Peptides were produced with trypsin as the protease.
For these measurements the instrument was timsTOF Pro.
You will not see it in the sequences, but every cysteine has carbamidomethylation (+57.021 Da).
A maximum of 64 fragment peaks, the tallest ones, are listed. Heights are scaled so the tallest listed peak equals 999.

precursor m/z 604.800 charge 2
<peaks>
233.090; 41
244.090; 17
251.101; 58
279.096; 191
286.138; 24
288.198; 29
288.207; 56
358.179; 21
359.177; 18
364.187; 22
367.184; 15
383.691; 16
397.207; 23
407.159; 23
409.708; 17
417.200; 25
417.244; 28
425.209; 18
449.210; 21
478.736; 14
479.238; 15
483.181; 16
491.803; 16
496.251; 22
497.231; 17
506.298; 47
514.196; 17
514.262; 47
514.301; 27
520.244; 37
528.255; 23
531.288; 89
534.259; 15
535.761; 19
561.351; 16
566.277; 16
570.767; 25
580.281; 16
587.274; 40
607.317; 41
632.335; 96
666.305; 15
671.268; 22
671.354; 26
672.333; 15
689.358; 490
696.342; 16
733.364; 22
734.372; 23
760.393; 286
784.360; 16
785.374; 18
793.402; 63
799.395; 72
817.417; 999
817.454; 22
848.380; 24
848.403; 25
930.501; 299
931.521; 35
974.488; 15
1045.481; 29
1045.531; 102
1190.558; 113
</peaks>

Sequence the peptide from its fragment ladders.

Charge 2+ and m/z 604.800 put the neutral mass of the precursor at 1207.585 Da.

Start at 19.018 (water plus a proton) and follow the y series from the C-terminus:
y2 288.207: +269.189 = a gap (could be L/I + R, in either order)
y3 417.244: +129.037 = E
y4 531.288: +114.044 = N
y5 632.335: +101.047 = T
y6 689.358: +57.023 = G
y7 760.393: +71.035 = A
y8 817.417: +57.024 = G
y9 930.501: +113.084 = L/I
y10 1045.531: +115.030 = D
Difference between MH+ and the last y ion: 163.06 = Y

Series: b; read from: N-terminus; start: a proton (1.007):
b2 279.096: +278.089 = a gap (could be D + Y, or M + M(+15.99), in either order)
b4 449.210: +170.114 = a gap (could be A + V, or G + L/I, in either order)
b5 520.244: +71.034 = A

What the steps support is YDLGAGTNE[269.189]; they leave the rest open. L = Leu or Ile.

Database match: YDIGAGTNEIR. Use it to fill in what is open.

269.189: IR, 269.185 by calculation
Whole peptide: calculated 1207.583 Da, measured 1207.585.

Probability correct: 0.99
What each peak is:
ion	m/z
y2	288.21
y3	417.24
y4	531.29
y5	632.34
y6	689.36
y7	760.39
y8	817.42
y9	930.50
y10	1045.53
b2	279.10
b4	449.21
b5	520.24
y4-NH3	514.26
y6-H2O	671.35
y6-NH3	672.33
y8-H2O	799.40
a2	251.10
a3	364.19
internal DIG	286.14